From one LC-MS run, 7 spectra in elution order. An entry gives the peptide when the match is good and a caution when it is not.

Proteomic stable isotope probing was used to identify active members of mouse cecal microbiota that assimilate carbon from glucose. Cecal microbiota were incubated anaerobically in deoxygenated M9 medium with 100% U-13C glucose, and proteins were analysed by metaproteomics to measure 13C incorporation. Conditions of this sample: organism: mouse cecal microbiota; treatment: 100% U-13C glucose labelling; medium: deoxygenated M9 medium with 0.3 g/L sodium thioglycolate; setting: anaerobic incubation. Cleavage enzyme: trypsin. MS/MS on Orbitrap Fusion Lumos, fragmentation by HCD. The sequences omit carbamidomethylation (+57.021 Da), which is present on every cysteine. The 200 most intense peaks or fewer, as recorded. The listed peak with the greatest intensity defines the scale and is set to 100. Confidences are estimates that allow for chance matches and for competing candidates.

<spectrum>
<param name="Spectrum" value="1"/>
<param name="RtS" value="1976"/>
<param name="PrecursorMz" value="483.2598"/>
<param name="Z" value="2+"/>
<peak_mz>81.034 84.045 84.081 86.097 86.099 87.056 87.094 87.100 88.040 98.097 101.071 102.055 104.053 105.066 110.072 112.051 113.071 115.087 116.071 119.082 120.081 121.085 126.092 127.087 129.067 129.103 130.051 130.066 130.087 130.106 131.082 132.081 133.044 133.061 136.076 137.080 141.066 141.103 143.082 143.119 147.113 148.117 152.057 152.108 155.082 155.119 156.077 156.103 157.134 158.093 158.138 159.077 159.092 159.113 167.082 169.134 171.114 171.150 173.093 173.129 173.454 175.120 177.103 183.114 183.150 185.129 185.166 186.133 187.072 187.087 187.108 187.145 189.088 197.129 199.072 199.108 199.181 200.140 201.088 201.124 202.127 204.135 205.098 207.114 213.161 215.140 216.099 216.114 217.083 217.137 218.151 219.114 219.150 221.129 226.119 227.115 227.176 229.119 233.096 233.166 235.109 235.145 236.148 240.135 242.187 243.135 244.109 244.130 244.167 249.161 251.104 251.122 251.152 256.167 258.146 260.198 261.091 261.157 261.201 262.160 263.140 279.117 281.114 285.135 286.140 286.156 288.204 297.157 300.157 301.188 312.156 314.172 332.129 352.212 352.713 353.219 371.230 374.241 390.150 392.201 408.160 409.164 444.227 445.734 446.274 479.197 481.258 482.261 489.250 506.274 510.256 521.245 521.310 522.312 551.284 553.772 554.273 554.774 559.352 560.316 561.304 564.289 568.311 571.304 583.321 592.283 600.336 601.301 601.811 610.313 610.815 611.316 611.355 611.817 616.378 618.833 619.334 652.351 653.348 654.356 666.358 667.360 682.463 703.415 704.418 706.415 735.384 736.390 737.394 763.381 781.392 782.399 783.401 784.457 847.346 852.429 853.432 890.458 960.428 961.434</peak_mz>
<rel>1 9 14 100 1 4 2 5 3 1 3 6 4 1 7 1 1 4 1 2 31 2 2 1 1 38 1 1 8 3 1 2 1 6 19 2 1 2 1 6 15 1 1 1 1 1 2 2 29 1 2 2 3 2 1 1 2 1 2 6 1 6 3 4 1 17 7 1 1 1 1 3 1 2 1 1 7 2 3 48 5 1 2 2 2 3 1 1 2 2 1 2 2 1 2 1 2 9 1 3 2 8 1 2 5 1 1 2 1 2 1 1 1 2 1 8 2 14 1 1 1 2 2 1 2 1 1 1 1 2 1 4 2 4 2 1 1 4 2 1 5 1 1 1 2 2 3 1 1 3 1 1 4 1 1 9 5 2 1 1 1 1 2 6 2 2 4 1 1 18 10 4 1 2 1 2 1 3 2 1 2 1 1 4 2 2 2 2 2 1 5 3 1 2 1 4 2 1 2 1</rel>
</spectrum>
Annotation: y1 +N = 133.061; y2 +K = 261.157; y3 +I = 374.241; y4 +F = 521.310; y5 +M = 652.351; y6 +E = 781.392; y7 +A = 852.429; b2 +LA = 185.129; b3 +E = 314.172; b5 +MF = 592.283; y2-17 = 244.130; y6-18 = 763.381; a2 = 157.134; a5 = 564.289; AEM internal = 332.129; EMF-18 internal = 390.150; MFI internal = 392.201; EMF internal = 408.160; AEMF internal = 479.197; EMFI internal = 521.245; immonium E-18 = 84.045; immonium K-17 = 84.081; immonium L/I = 86.097; immonium N = 87.056; immonium E = 102.055; immonium M = 104.053; immonium F = 120.081; immonium F+i = 121.085; a2+i = 158.138; b2+i = 186.133; y2+i = 262.160; EMF internal+i = 409.164; y4+i = 522.312; y5+i = 653.348; y5+2i = 654.356; y6+i = 782.399; y6+2i = 783.401; y7+i = 853.432
Proposed sequence: LAEMFIKN
Match confidence: 95%
PTMs: none | Matched intensity: 38% | Neutral mass: 964.505 Da | Cleavage: one end was not made by the enzyme

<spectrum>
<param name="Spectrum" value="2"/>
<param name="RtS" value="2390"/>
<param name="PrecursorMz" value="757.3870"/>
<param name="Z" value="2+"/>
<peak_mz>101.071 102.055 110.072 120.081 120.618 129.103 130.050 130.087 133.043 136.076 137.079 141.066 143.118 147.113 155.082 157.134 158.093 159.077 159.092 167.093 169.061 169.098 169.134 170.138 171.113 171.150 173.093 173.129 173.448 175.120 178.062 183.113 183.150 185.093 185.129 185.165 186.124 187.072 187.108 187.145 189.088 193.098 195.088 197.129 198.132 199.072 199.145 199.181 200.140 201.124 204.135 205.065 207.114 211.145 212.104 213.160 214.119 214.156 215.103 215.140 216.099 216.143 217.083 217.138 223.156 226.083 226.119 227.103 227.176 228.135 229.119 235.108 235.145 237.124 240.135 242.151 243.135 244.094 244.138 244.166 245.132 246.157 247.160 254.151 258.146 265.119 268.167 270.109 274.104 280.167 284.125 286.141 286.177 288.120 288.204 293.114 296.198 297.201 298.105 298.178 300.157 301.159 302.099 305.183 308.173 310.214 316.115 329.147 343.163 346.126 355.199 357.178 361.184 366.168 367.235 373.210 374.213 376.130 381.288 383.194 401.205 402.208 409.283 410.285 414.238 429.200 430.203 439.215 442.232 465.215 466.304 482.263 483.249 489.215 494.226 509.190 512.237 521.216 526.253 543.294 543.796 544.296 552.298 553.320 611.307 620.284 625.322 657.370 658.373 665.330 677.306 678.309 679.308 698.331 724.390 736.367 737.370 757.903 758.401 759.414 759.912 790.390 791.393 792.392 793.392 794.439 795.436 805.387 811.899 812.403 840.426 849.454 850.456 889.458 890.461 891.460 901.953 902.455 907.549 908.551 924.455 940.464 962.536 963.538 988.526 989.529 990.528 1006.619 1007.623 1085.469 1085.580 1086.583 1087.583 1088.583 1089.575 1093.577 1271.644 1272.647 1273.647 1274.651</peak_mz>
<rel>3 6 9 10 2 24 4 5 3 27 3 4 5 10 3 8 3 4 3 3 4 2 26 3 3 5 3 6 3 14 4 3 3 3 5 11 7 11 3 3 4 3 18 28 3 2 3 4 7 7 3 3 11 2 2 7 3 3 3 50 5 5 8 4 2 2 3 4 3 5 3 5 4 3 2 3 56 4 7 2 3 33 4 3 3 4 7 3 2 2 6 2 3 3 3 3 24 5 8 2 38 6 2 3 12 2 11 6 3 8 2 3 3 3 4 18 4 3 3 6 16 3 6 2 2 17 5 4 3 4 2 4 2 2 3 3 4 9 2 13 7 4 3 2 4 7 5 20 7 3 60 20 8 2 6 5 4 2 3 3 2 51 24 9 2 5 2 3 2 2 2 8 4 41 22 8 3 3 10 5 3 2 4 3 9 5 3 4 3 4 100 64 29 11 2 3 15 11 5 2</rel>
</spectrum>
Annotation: none made
Proposed sequence: no reliable match
Neutral mass: 1512.759 Da

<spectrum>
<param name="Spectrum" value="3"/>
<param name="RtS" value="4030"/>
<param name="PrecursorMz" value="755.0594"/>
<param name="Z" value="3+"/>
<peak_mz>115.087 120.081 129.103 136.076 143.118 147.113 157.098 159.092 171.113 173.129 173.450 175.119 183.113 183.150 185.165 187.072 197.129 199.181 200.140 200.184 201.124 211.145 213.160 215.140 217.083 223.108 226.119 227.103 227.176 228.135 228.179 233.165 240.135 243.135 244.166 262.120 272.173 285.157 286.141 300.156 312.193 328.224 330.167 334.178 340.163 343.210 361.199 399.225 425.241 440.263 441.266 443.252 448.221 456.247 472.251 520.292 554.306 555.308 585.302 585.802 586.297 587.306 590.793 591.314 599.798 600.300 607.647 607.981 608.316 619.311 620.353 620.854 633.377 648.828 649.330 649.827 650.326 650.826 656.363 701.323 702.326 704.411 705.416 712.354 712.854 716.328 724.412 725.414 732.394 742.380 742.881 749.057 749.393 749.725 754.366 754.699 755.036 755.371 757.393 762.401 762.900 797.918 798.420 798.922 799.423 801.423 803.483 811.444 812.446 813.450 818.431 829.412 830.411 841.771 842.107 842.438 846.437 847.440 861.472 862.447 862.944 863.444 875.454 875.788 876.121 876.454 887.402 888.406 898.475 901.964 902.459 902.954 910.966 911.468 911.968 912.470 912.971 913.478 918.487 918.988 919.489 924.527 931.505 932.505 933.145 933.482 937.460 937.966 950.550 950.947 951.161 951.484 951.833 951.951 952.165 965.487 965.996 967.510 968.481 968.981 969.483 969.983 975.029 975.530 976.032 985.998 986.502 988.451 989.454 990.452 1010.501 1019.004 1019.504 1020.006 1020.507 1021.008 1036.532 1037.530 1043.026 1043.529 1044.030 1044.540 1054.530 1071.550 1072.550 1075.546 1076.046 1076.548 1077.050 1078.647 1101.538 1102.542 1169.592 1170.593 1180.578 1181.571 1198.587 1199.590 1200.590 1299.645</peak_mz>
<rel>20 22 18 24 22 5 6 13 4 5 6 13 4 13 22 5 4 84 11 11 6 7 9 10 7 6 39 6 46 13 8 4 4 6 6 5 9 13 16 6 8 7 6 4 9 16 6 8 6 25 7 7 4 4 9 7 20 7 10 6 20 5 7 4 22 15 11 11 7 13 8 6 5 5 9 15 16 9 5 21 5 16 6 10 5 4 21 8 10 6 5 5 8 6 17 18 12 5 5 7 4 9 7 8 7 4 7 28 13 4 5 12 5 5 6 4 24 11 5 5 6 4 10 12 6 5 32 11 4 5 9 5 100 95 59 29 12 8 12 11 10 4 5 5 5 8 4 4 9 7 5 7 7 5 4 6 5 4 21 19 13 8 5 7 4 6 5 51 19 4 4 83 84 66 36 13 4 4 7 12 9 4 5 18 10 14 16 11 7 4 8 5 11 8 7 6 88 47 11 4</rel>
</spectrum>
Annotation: y1 +R = 175.119; y4 +TML = 520.292; y5 +L = 633.377; y6 +A = 704.411; y7 +V = 803.483; y8 +F = 950.550; y9 +K = 1078.647; y13^2 = 762.401; y14^2 +A = 797.918; y15^2 +E = 862.447; y16^2 +P = 910.966; y17^2 +D = 968.481; y18^2 +T = 1019.004; y19^2 +L = 1075.546; b2 +IL = 227.176; b3 +T = 328.224; b4 +D = 443.252; y16-18^2 = 901.964; y16-17^2 = 902.459; b4-18 = 425.241; a2 = 199.181; prec-18^3 = 749.057; LTD internal = 330.167; immonium F = 120.081; a2+i = 200.184; b2+i = 228.179; y6+i = 705.416; prec-18^3+i = 749.393; prec-18^3+2i = 749.725; y13^2+i = 762.900; y14^2+i = 798.420; y14^2+2i = 798.922; y14^2+3i = 799.423; y15^2+i = 862.944; y15^2+2i = 863.444; y16-17^2+i = 902.954; y16^2+i = 911.468; y16^2+2i = 911.968; y16^2+3i = 912.470; y17^2+i = 968.981; y17^2+2i = 969.483; y17^2+3i = 969.983; y18^2+i = 1019.504; y18^2+2i = 1020.006; y18^2+3i = 1020.507; y19^2+i = 1076.046; y19^2+2i = 1076.548; y19^2+3i = 1077.050
Proposed sequence: ILTDPEASENDKFVALTMLR
Match confidence: 75%
Neutral mass: 2262.156 Da

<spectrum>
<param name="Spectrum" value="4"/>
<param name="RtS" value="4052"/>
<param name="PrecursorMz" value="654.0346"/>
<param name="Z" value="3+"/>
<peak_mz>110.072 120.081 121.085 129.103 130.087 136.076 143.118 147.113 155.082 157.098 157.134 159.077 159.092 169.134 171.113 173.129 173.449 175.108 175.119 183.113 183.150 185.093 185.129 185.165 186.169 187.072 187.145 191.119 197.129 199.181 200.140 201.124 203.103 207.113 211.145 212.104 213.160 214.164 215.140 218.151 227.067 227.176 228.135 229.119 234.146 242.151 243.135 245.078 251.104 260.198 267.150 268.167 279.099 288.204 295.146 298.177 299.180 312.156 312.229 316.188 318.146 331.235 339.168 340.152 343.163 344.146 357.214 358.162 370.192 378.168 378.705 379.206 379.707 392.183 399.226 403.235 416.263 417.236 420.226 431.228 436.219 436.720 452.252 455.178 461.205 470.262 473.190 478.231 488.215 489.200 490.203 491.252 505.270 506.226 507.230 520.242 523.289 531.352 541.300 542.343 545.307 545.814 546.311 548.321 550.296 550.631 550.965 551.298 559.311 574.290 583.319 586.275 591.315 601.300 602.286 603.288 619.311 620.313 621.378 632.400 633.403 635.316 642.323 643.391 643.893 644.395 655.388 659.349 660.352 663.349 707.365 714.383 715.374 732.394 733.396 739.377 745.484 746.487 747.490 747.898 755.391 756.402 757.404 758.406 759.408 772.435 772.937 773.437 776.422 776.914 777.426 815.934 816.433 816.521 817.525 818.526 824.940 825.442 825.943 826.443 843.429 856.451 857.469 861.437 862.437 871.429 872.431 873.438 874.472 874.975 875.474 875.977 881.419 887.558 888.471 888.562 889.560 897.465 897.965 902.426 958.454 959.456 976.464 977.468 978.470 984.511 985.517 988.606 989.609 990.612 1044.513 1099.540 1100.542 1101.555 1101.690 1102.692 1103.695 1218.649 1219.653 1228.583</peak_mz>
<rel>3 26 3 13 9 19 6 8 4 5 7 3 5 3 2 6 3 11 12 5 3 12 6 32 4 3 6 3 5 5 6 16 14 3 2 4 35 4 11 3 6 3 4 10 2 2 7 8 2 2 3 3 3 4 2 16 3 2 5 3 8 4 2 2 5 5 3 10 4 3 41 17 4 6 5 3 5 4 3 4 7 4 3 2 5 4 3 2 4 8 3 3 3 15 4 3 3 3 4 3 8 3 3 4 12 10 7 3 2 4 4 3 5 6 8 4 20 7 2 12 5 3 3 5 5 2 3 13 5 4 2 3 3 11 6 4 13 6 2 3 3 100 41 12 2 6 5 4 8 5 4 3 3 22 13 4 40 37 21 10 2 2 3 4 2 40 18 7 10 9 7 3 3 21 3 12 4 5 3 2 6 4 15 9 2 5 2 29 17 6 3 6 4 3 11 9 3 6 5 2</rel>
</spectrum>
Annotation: y1 +K = 147.113; y2 +S = 234.146; y3 +W = 420.226; y4 +K = 548.321; y5 +D = 663.349; y11 = 1218.649; y13^2 +YI = 747.898; y15^2 +PG = 824.940; y15^3 = 550.296; y16^2 +V = 874.472; y16^3 = 583.319; b2 +LV = 213.160; b3 +V = 312.229; y1-18 = 129.103; y1-17 = 130.087; y15-18^2 = 815.934; a2 = 185.165; immonium Y = 136.076; immonium W = 159.092; a2+i = 186.169; b2+i = 214.164; y15^3+i = 550.631; y15^3+2i = 550.965; y15^3+3i = 551.298; y15-18^2+i = 816.433; y15^2+i = 825.442; y15^2+2i = 825.943; y15^2+3i = 826.443; y16^2+i = 874.975; y16^2+2i = 875.474; y16^2+3i = 875.977; y11+i = 1219.653
Proposed sequence: LVVPGYIGSNAILDKWSK
Match confidence: 90%
PTMs: none | Matched intensity: 22% | Neutral mass: 1959.082 Da | Cleavage: one end was not made by the enzyme

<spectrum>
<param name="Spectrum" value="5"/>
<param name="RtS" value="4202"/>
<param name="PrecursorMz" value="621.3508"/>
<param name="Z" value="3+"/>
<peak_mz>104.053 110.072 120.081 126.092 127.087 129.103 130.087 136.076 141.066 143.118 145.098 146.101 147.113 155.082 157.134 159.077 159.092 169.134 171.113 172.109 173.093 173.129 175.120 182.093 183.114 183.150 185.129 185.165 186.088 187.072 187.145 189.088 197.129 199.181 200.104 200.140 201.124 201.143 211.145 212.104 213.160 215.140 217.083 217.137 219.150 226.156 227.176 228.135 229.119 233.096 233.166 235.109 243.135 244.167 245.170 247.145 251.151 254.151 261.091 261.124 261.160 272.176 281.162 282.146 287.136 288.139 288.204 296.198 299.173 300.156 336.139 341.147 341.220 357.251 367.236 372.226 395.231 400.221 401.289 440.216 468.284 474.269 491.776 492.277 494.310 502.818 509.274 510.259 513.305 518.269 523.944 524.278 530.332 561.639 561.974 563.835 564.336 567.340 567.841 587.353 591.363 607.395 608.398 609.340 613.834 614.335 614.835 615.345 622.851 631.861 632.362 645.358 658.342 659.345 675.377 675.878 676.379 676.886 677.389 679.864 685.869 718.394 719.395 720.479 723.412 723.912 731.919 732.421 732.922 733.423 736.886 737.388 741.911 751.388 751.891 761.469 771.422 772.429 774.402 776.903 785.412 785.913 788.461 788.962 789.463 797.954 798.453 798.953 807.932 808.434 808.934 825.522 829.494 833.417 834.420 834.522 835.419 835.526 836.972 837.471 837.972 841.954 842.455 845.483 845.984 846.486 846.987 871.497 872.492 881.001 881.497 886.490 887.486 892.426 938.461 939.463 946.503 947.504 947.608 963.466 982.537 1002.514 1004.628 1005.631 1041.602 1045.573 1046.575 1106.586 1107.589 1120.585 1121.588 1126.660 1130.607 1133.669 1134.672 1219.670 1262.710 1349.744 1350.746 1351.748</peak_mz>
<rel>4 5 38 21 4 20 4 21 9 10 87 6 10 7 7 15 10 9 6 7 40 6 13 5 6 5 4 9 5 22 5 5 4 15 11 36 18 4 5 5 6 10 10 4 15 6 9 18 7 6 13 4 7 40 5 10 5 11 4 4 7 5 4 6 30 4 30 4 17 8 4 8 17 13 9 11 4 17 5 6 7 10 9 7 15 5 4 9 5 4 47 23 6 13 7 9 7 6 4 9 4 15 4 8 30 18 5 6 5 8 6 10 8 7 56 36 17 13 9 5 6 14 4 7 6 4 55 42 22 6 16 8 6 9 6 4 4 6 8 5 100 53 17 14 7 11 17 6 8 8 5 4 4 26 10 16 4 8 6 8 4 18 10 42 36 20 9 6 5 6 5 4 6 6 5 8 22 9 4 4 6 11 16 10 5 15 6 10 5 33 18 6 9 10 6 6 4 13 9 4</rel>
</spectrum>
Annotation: y1 +K = 147.113; y2 +P = 244.167; y3 +L = 357.251; y4 +H = 494.310; y5 +I = 607.395; y6 +I = 720.479; y7 +N = 834.522; y8 +L = 947.608; y9 +G = 1004.628; y9^2 = 502.818; y10 +E = 1133.669; y10^2 = 567.340; y11 +E = 1262.710; y11^2 = 631.861; y12 +S = 1349.744; y12^2 = 675.377; y13^2 +L = 731.919; y14^2 +L = 788.461; y15^2 +N = 845.483; y16^2 +A = 881.001; b2 +TA = 173.093; b3 +N = 287.136; b4 +L = 400.221; b5 +L = 513.305; y1-18 = 129.103; y1-17 = 130.087; y2-18 = 226.156; y13-17^2 = 723.412; y15-17^2 = 836.972; b2-18 = 155.082; a2 = 145.098; a4 = 372.226; EGL-18 internal = 282.146; ANL internal = 299.173; EGL internal = 300.156; NLL internal = 341.220; immonium H = 110.072; a2+i = 146.101; y2+i = 245.170; b3+i = 288.139; y10^2+i = 567.841; y5+i = 608.398; y11^2+i = 632.362; y12^2+i = 675.878; y12^2+2i = 676.379; y12^2+3i = 676.886; y13-17^2+i = 723.912; y13^2+i = 732.421; y13^2+2i = 732.922; y13^2+3i = 733.423; y14^2+i = 788.962; y14^2+2i = 789.463; y7+i = 835.526; y15-17^2+i = 837.471; y15-17^2+2i = 837.972; y15^2+i = 845.984; y15^2+2i = 846.486; y15^2+3i = 846.987; y16^2+i = 881.497; y9+i = 1005.631; y10+i = 1134.672; y12+i = 1350.746; y12+2i = 1351.748
Proposed sequence: TANLLSEEGLNIIHLPK
Match confidence: 75%
Neutral mass: 1861.031 Da

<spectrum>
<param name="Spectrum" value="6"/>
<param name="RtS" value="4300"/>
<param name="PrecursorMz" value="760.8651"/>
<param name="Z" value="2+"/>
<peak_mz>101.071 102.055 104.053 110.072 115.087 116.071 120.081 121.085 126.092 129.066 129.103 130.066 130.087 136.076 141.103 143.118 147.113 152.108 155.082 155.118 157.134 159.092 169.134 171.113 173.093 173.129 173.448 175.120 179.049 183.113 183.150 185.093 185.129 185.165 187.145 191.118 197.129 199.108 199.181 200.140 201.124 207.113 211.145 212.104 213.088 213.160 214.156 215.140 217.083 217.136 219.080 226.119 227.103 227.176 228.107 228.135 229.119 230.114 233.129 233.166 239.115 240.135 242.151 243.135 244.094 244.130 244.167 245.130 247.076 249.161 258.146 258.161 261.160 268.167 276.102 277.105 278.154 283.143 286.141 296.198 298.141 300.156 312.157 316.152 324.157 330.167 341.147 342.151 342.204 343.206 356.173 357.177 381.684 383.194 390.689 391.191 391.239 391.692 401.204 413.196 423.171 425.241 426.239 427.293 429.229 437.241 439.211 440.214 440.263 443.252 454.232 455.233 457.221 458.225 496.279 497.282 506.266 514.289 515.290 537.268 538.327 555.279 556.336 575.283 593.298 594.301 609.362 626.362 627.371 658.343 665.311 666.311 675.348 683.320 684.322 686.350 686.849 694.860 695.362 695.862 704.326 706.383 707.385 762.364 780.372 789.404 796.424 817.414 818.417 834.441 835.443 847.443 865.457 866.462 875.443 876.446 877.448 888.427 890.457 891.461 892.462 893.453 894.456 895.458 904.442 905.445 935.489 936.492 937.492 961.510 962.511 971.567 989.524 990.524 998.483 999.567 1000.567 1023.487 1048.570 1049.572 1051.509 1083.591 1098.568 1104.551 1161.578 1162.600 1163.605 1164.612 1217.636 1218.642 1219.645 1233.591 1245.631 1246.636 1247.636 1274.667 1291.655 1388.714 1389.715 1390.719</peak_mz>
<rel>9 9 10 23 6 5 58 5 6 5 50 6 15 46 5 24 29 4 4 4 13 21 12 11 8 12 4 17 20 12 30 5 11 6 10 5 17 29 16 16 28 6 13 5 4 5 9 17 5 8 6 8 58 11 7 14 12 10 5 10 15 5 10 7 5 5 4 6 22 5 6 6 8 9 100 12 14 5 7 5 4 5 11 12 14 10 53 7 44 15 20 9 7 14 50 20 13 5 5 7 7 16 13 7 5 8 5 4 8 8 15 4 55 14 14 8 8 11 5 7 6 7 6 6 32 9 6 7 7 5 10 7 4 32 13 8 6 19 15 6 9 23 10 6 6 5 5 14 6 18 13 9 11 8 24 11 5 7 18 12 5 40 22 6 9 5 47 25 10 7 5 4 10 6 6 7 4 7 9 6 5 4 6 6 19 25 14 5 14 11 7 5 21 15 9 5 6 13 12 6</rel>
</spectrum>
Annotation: y1 +C = 179.049; y2 +P = 276.102; y3 +F = 423.171; y6 +RPL = 789.404; y7 +T = 890.457; y8 +V = 989.524; y9 +D = 1104.551; y10 +G = 1161.578; y11 +I = 1274.667; b2 +MD = 247.076; b8 = 888.427; b10 +PL = 1098.568; b11 +F = 1245.631; a2 = 219.080; a11 = 1217.636; immonium M = 104.053; immonium F = 120.081; immonium F+i = 121.085; y2+i = 277.105; y7+i = 891.461; y7+2i = 892.462; y8+i = 990.524; a11+i = 1218.642; a11+2i = 1219.645; b11+i = 1246.636; b11+2i = 1247.636
Proposed sequence: MDIGDVTRPLFPC
Match confidence: 99%
PTMs: only the fixed ones | Matched intensity: 16% | Neutral mass: 1519.716 Da | Cleavage: one end was not made by the enzyme

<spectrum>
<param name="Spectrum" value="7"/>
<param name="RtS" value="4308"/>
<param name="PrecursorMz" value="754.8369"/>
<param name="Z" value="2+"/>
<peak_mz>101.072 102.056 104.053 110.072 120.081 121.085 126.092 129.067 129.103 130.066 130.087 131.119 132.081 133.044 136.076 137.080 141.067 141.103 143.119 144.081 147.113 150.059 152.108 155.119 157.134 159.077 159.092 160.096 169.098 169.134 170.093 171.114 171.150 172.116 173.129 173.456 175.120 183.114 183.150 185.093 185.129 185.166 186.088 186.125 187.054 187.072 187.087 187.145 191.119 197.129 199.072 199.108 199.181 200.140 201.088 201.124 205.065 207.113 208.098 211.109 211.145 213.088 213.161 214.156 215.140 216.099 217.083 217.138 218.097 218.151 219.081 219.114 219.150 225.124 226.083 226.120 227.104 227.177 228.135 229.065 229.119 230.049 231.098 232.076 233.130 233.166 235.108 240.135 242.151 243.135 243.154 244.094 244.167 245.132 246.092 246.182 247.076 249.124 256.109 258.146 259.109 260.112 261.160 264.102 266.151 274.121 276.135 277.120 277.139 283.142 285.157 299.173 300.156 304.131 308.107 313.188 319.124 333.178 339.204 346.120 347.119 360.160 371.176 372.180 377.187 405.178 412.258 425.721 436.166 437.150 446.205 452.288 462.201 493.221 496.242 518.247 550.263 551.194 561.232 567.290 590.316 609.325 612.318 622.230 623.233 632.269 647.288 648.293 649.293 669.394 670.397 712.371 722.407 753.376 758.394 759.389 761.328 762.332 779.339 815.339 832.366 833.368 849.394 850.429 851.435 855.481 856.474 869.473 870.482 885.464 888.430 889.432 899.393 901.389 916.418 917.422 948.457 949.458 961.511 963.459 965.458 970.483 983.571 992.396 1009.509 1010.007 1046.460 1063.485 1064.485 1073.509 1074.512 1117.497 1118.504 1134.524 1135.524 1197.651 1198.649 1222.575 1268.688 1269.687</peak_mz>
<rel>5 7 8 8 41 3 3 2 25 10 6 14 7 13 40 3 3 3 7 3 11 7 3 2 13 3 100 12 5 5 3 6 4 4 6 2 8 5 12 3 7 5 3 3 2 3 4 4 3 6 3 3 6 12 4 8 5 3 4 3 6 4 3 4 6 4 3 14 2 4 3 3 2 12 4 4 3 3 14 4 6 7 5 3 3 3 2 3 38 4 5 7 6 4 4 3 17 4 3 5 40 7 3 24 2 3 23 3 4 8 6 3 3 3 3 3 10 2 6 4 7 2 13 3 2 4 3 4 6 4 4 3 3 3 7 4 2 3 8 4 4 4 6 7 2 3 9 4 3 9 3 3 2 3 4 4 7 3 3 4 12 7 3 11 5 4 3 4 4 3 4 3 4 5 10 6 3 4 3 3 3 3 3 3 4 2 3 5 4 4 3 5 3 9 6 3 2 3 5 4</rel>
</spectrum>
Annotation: y2 +WA = 276.135; y3 +C = 436.166; b2 +IQ = 242.151; b3 +P = 339.204; b4 +I = 452.288; b5 +C = 612.318; b6 +F = 759.389; b7 +E = 888.430; b9 +NA = 1073.509; b2-17 = 225.124; a2 = 214.156; NAC internal = 346.120; PIC internal = 371.176; CFE internal = 437.150; FENA internal = 462.201; PICF internal = 518.247; CFEN internal = 551.194; PICFE internal = 647.288; PICFEN internal = 761.328; immonium Q = 101.072; immonium E = 102.056; immonium F = 120.081; immonium C(cam) = 133.044; immonium W = 159.092; immonium F+i = 121.085; immonium W+i = 160.096; b2+i = 243.154; y2+i = 277.139; PIC internal+i = 372.180; PICFE internal+i = 648.293; PICFE internal+2i = 649.293; PICFEN internal+i = 762.332; b7+i = 889.432; b9+i = 1074.512
Proposed sequence: IQPICFENACWA
Match confidence: 85%
PTMs: only the fixed ones | Matched intensity: 29% | Neutral mass: 1507.659 Da | Cleavage: one end was not made by the enzyme